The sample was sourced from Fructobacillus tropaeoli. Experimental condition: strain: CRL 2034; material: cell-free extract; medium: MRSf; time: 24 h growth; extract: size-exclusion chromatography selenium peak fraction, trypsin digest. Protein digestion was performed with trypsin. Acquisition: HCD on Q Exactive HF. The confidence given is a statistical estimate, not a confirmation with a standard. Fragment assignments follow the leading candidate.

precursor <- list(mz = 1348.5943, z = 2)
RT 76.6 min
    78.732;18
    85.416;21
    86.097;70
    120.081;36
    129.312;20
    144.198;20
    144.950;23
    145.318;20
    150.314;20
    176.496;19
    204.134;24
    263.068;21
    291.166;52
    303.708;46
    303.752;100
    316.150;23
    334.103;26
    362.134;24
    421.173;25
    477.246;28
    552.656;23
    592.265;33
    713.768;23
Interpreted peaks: imm(L/I) 86.097, imm(F) 120.081, y2 204.134, y3 291.166, b3 316.150, AM[Oxidation]D internal 334.103, SDFA internal 421.173, y4 477.246
Best hit: ISDFAM[Oxidation]DVYEEEVGLFNEDWSGK
Confidence in the match: weak, 60%
Neutral mass: 2695.174 Da